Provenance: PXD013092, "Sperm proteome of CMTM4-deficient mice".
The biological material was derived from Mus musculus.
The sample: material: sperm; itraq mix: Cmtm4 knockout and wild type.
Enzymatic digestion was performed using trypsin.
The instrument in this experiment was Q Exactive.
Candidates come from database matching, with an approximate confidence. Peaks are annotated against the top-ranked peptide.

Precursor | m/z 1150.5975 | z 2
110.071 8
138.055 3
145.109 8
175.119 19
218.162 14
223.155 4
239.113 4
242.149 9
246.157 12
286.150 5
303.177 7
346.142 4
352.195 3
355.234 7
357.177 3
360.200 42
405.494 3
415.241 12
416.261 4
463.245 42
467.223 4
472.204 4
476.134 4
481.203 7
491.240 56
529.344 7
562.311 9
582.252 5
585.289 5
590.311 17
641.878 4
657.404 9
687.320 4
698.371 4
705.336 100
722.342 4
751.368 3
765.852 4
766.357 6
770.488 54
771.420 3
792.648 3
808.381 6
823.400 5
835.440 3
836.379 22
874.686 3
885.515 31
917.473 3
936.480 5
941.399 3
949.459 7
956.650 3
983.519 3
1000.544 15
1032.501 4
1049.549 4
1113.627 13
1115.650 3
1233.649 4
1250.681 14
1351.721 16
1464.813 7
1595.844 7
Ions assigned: 175.119 -> y1 +R; 303.177 -> y2 +Q; 416.261 -> y3 +I; 529.344 -> y4 +L; 657.404 -> y5 +Q; 770.488 -> y6 +L; 885.515 -> y7 +D; 1000.544 -> y8 +D; 1113.627 -> y9 +L; 1250.681 -> y10 +H; 1351.721 -> y11 +T; 1464.813 -> y12 +I; 1595.844 -> y13 +M; 246.157 -> b1 +(itraq4)-T; 360.200 -> b2 +N; 491.240 -> b3 +M; 590.311 -> b4 +V; 705.336 -> b5 +D; 836.379 -> b6 +M; 949.459 -> b7 +I; 765.852 -> b12^2; 286.150 -> y2-NH3; 983.519 -> y8-NH3; 1233.649 -> y10-NH3; 687.320 -> b5-H2O; 1032.501 -> b8-H2O; 218.162 -> a1; 463.245 -> a3; 562.311 -> a4; 808.381 -> a6; 239.113 -> int(TH); 242.149 -> int(LQ); 346.142 -> int(MVD); 352.195 -> int(ITH); 355.234 -> int(LQL); 357.177 -> int(DLQ); 467.223 -> int(THLD); 472.204 -> int(DDLQ); 481.203 -> int(HLDD); 110.071 -> imm H; 145.109 -> whole tag; 766.357 -> b12^2 M+1
Proposed peptides: {"(itraq4)-TNMVDMITHLDDLQLIQR": "near certain, 99%"}
PTMs: an iTRAQ 4-plex tag on the N-terminus
Elemental formula: C95[13C]3H166N27[15N]O31S2
Precursor mass error: +0.8 ppm
Explained intensity: 88%
Bonds covered: 17 of 17
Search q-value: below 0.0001
Taxon: Mus musculus
Precursor neutral mass: 2299.180 Da